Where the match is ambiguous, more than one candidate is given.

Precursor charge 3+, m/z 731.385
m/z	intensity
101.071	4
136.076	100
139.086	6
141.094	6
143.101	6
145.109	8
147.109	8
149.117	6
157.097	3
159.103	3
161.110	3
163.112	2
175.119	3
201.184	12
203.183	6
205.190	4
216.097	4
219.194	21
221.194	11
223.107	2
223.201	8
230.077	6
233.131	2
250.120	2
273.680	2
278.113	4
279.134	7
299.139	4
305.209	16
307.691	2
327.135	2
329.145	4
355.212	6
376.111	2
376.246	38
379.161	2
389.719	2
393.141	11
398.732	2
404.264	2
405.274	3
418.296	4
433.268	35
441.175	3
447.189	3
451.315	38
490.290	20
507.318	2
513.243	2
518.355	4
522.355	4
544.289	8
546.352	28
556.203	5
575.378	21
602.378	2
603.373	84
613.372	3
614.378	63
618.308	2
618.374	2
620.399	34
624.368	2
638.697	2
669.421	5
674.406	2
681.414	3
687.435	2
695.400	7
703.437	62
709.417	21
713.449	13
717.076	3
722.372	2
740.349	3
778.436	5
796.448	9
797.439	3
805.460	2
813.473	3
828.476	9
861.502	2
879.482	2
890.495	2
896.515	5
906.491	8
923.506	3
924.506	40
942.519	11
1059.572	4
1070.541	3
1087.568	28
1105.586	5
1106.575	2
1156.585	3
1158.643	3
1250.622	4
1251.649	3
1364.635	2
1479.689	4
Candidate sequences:
- (+304.21)-QLYSQYYNDVYK(+304.21) - 0.99
Modifications: an iTRAQ 8-plex tag on the N-terminus and an iTRAQ 8-plex tag on K12
Theoretical neutral mass: 2191.1411 Da
Intensity explained: 52%
Cleavages seen: 11 of 11
Protein match: EF-hand domain-containing protein (PHATRDRAFT_49120, B7G9J8)
Peak assignments:
| m/z | ion |
|---|---|
| 136.076 | immonium Y |
| 614.378 | y2 |
| 924.506 | b5 |
| 451.315 | y1 |
| 433.268 | b1 |
| 546.352 | b2 |
| 1087.568 | b6 |
| 709.417 | b3 |
| 305.209 | intact tag |
| 713.449 | y3 |
| 942.519 | y5 |
| 393.141 | int. YND |
| 796.448 | b4 |
| 828.476 | y4 |
| 906.491 | b5-H2O |
| 544.289 | y6-H2O 2+ |
| 230.077 | int. ND |
| 1105.586 | y6 |
| 778.436 | b4-H2O |
| 556.203 | int. YYND |
| 896.515 | a5 |
| 1059.572 | a6 |
| 1479.689 | b9 |
| 216.097 | int. SQ |
| 518.355 | a2 |
| 329.145 | int. NDV |
| 1250.622 | b7 |
| 278.113 | int. YN |
| 101.071 | immonium Q |
| 299.139 | int. YY-CO |
| 1070.541 | b6-NH3 |
| 441.175 | int. YYN |
| 681.414 | a3 |
| 405.274 | a1 |
| 307.691 | y2 2+ |
| 327.135 | int. YY |
| 379.161 | int. YSQ |
| 250.120 | int. YN-CO |

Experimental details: Sample from Phaeodactylum tricornutum. Sample conditions: material: cells. Protein digestion was performed with trypsin. Note that the instrument was LTQ Orbitrap Velos.